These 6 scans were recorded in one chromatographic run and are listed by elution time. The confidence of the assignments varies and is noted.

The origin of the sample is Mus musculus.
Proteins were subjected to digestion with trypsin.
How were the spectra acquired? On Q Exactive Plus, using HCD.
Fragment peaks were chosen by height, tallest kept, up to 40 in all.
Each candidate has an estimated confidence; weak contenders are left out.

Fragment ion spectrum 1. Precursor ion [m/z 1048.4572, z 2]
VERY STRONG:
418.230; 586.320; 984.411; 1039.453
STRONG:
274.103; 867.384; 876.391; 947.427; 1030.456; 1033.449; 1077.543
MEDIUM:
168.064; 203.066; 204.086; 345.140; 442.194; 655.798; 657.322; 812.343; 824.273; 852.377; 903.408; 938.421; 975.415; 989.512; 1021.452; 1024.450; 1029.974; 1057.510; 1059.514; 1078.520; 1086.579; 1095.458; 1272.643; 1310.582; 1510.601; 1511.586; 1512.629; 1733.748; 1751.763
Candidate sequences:
* SDAAPAASDSKPSSAEPAPSSK with a calcium ion in place of two protons (+37.947 Da); the site is not settled - weak, 40%
Assignments:
203.07,b2
274.10,b3
345.14,b4
418.23,y4
442.19,b5
586.32,y6
824.27,b9
867.38,y18-H2O^2
876.39,y18^2
938.42,y20-H2O^2
947.43,y20^2
975.42,b21^2
1039.45,precursor-H2O^2
1057.51,y11
1272.64,y13
1510.60,b16
1733.75,y18-H2O
1751.76,y18

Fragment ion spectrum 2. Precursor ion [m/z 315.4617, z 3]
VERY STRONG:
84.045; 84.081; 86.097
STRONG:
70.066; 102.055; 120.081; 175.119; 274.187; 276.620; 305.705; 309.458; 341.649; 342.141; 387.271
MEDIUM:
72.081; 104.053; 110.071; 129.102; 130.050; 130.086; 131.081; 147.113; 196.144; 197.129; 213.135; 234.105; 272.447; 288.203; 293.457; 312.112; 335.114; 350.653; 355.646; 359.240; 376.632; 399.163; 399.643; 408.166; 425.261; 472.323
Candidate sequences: unidentified

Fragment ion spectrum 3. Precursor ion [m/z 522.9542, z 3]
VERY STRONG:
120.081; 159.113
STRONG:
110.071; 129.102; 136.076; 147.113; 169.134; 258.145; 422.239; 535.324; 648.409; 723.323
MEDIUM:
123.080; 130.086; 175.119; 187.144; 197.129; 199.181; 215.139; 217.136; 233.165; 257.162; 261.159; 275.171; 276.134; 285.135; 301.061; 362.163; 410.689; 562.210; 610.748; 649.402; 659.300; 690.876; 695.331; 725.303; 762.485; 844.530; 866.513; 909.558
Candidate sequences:
* SVGNTIEPVILFQK and a sodium ion in place of a proton (+21.982 Da), position not fixed by the fragments - strong, 90%
Assignments:
120.08,imm. F
129.10,y1-H2O
130.09,y1-NH3
147.11,y1
159.11,a2
169.13,internal PV-CO
187.14,internal TI-CO
197.13,internal PV
215.14,internal TI
233.17,internal LF-CO
257.16,y2-H2O
258.15,y2-NH3
261.16,internal LF
275.17,y2
276.13,internal FQ
422.24,y3
535.32,y4
648.41,y5
690.88,y12^2
695.33,a7
723.32,b7
844.53,y7

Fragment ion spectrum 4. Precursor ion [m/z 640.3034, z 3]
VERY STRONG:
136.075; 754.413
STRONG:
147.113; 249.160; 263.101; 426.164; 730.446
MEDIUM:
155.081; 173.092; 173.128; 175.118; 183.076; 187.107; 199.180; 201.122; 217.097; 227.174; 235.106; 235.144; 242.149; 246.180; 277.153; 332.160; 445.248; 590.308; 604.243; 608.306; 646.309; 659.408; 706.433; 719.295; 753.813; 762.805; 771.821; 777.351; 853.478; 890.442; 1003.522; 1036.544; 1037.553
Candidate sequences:
* EASDIILTDDNFTSIVK with a calcium ion in place of two protons (+37.947 Da); the site is not settled - very weak, 35%
Assignments:
147.11,y1
173.09,a2
183.08,b2-H2O
246.18,y2

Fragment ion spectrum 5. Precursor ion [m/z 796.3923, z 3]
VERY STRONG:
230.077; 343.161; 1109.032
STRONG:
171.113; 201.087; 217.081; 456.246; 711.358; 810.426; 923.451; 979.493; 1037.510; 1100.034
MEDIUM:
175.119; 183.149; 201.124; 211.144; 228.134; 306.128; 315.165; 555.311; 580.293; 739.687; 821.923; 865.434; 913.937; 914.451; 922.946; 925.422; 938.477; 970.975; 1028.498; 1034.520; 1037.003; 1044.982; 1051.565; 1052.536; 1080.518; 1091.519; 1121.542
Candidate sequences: not identified

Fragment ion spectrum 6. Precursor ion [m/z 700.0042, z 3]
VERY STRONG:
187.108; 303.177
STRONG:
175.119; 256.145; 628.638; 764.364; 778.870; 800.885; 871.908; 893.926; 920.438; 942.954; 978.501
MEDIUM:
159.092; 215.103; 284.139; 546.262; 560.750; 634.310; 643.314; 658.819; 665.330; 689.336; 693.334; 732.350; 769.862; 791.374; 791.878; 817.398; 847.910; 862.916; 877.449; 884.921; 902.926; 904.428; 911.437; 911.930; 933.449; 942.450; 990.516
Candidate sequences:
* DVPWGVDSLITLAFQDQR + a potassium ion in place of a proton (+37.956 Da) (site open) - strong, 90%
Assignments:
159.09,imm. W
175.12,y1
187.11,a2
215.10,b2
256.15,internal PW-CO
284.14,internal PW
303.18,y2
546.26,y4
628.64,y16^3
693.33,y5
764.36,y6
791.88,y14-H2O^2
800.89,y14^2
877.45,y7
884.92,y15-H2O^2
893.93,y15^2
933.45,y16-H2O^2
942.45,y16^2
942.95,y16^2 M+1
978.50,y8